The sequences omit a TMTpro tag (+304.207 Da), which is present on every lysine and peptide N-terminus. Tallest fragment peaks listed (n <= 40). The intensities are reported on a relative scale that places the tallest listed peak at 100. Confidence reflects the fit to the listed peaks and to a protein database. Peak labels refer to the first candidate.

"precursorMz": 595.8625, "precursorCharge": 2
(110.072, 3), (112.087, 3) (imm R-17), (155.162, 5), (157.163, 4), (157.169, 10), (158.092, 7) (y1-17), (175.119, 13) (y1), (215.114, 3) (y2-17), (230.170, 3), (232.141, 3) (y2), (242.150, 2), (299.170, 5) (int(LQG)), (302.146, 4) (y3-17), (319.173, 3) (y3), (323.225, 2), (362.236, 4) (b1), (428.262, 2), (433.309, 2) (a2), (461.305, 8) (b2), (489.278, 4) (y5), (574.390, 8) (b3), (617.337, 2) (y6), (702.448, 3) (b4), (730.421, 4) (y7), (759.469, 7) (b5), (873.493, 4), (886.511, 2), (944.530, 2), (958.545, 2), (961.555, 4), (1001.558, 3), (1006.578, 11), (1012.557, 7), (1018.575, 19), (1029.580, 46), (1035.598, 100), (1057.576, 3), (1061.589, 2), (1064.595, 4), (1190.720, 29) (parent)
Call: GVLQGLSGR
Reliability: firm
Explained intensity: 32%; Bonds covered: 8 of 8; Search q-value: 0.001; Source protein: EMILIN-1 (EMILIN1, Q9Y6C2); Residues: 197-205; Order not shown by the fragments: none

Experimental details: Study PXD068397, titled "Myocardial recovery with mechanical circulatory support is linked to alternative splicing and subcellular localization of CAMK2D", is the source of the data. The material is from Homo sapiens. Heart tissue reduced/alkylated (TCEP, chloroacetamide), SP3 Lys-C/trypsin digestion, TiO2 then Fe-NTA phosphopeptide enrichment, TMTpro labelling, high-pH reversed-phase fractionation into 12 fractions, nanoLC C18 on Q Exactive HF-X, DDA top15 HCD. Proteolytic enzyme: trypsin. Spectrometer: Q Exactive HF-X. Note that fragments of known charge are reported as if singly charged.